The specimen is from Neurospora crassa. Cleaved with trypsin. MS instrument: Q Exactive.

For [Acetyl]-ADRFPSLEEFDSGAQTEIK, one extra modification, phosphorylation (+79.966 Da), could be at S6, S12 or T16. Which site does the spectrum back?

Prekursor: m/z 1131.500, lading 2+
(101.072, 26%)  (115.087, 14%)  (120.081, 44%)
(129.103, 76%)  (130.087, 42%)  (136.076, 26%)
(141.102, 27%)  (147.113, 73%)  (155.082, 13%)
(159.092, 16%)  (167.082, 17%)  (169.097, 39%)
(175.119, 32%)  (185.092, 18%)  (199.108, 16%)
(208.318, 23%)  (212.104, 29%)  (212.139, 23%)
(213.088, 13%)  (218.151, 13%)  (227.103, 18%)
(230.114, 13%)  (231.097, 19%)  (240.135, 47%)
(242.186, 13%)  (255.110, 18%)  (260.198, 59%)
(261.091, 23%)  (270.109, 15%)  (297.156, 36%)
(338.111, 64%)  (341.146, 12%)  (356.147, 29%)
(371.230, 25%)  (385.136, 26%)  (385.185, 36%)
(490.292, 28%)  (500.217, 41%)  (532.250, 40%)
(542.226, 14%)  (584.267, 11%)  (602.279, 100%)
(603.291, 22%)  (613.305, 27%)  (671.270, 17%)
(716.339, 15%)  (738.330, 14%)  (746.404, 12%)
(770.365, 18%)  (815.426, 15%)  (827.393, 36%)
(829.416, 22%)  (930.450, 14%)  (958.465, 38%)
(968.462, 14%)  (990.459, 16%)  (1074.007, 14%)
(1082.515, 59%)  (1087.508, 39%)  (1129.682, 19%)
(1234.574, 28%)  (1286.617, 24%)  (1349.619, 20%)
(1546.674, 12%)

Position of the modification: S12. Written out: [Acetyl]-ADRFPSLEEFDS[Phospho]GAQTEIK. Take y4 at 490.292 and y7 at 746.404: this evidence fits S12 and not T16. For b8 at 958.465, b9 at 1087.508 and b10 at 1234.574, S12 gives a match and placement on S6 gives none.

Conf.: high, 99%
Fragment ions: [(147.11, "y1"), (260.20, "y2"), (490.29, "y4"), (746.40, "y7"), (1546.67, "y13"), (385.19, "b3"), (532.25, "b4"), (716.34, "b6"), (829.42, "b7"), (958.47, "b8"), (1087.51, "b9"), (1234.57, "b10"), (1349.62, "b11"), (129.10, "y1-H2O"), (130.09, "y1-NH3"), (242.19, "y2-H2O"), (371.23, "y3-H2O"), (815.43, "y8-H3PO4"), (930.45, "y9-H3PO4"), (738.33, "b13-H3PO4²⁺"), (1082.52, "p-H3PO4²⁺"), (101.07, "Imm-Q"), (120.08, "Imm-F")]